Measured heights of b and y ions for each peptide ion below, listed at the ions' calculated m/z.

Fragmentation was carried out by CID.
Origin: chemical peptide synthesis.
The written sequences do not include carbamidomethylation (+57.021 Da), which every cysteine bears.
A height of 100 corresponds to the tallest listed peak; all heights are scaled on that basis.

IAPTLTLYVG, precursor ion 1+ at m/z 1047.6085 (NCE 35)
[496.313 1] <b5>
[552.303 1] <y5>
[597.361 6] <b6>
[665.387 2] <y6>
[710.445 17] <b7>
[863.487 17] <y8>
[873.508 44] <b8>
[934.524 2] <y9>
[972.576 100] <b9>

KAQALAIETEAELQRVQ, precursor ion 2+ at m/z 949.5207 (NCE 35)
[399.235 2] <b4>
[402.246 3] <y3>
[486.759 2] <y8(2+)>
[512.319 5] <b5>
[530.305 5] <y4>
[583.356 5] <b6>
[601.804 1] <y10(2+)>
[643.389 9] <y5>
[684.872 2] <b13(2+)>
[696.440 7] <b7>
[748.901 1] <b14(2+)>
[772.431 7] <y6>
[825.483 9] <b8>
[826.952 7] <b15(2+)>
[843.468 10] <y7>
[849.955 2] <y15(2+)>
[876.486 100] <b16(2+)>
[885.473 27] <y16(2+)>
[926.531 9] <b9>
[972.511 6] <y8>
[1055.573 4] <b10>
[1073.559 13] <y9>
[1126.610 4] <b11>
[1202.601 18] <y10>
[1255.653 5] <b12>
[1315.685 15] <y11>
[1368.737 4] <b13>
[1386.722 13] <y12>
[1496.796 3] <b14>
[1499.806 4] <y13>
[1570.844 2] <y14>
[1652.897 4] <b15>
[1751.965 3] <b16>

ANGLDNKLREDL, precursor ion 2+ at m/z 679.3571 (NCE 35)
[243.109 6] <b3>
[356.193 4] <b4>
[357.182 2] <b7(2+)>
[376.171 4] <y3>
[444.251 5] <y7(2+)>
[471.220 7] <b5>
[491.775 11] <b9(2+)>
[501.764 5] <y8(2+)>
[532.273 29] <y4>
[556.296 19] <b10(2+)>
[558.306 10] <y9(2+)>
[585.263 4] <b6>
[586.817 28] <y10(2+)>
[613.810 100] <b11(2+)>
[643.839 15] <y11(2+)>
[645.357 31] <y5>
[713.358 4] <b7>
[773.452 11] <y6>
[826.442 12] <b8>
[887.495 39] <y7>
[982.543 6] <b9>
[1002.521 30] <y8>
[1111.585 2] <b10>
[1115.605 3] <y9>
[1172.627 7] <y10>

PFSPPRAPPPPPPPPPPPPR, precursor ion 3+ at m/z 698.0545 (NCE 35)
[233.642 2] <y4(2+)>
[245.128 2] <b2>
[272.172 2] <y2>
[282.169 4] <y5(2+)>
[330.695 6] <y6(2+)>
[332.160 4] <b3>
[341.687 4] <b6(2+)>
[369.224 4] <y3>
[377.206 4] <b7(2+)>
[379.221 26] <y7(2+)>
[425.732 6] <b8(2+)>
[427.748 34] <y8(2+)>
[466.277 8] <y4>
[474.259 36] <b9(2+)>
[476.274 54] <y9(2+)>
[522.785 66] <b10(2+)>
[524.801 48] <y10(2+)>
[526.266 12] <b5>
[563.330 8] <y5>
[571.311 72] <b11(2+)>
[573.327 38] <y11(2+)>
[619.838 48] <b12(2+)>
[621.853 16] <y12(2+)>
[660.383 20] <y6>
[668.364 50] <b13(2+)>
[670.380 100] <y13(2+)>
[682.367 8] <b6>
[716.890 8] <b14(2+)>
[753.404 38] <b7>
[757.436 36] <y7>
[783.949 4] <y15(2+)>
[813.943 6] <b16(2+)>
[832.475 4] <y16(2+)>
[850.457 6] <b8>
[854.488 48] <y8>
[862.470 4] <b17(2+)>
[881.002 12] <y17(2+)>
[924.518 22] <y18(2+)>
[947.510 16] <b9>
[951.541 48] <y9>
[959.522 6] <b19(2+)>
[998.052 6] <y19(2+)>
[1044.562 24] <b10>
[1048.594 20] <y10>
[1141.615 20] <b11>
[1238.668 6] <b12>